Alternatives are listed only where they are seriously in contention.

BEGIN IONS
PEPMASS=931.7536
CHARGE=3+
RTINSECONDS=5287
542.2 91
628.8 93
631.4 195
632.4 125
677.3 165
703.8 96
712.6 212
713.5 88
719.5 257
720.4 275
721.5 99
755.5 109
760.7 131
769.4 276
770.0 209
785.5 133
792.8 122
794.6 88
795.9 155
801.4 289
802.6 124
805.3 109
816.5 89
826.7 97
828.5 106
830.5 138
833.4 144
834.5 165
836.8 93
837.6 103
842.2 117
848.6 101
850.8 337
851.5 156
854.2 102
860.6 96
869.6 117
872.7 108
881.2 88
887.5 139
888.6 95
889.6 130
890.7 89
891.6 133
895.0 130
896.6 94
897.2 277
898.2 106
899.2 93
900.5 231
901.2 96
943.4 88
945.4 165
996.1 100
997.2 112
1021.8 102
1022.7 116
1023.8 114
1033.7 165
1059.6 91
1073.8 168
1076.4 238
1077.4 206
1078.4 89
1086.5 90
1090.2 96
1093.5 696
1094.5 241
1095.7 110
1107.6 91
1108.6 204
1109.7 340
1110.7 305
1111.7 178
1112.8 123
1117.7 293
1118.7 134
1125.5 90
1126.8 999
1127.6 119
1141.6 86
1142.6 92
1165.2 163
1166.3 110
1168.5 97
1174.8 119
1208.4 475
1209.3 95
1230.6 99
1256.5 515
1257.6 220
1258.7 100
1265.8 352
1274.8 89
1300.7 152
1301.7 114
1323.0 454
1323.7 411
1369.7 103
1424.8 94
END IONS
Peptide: DRDIAMVFQNYALYPHMSVYDNM 99%
Molecular formula: C124H181N31O37S3 | Error: -0.3 ppm | Bonds covered: 9 of 22 | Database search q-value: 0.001
Marked peaks: 542.2 is y4, 769.4 is b13++, 801.4 is b7, 850.8 is b14++, 997.2 is y16++, 1033.7 is b17++, 1076.4 is b9 or y9-NH3, 1093.5 is y9, 1094.5 is y9 13C, 1126.8 is b19++, 1208.4 is b20++, 1256.5 is y10, 1257.6 is y10 13C, 1265.8 is b21++, 1323.0 is b22++, 1369.7 is y11, 1424.8 is b12

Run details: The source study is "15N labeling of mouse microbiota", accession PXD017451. Stool protein extracted with SDS/urea buffer; day 0 light sample spiked 1:1 into each 15N-labelled sample; in-solution trypsin digestion; LC-MS/MS on LTQ Orbitrap Elite. Conditions of this sample: organism: Mus musculus gut microbiota; material: stool; treatment: 15N-labelled diet; mixture: labelled sample plus unlabelled day 0 reference. Proteolytic enzyme: trypsin. MS2 spectra: CID, acquired on LTQ Orbitrap Elite. Expect fragment mass errors of up to 0.5 m/z.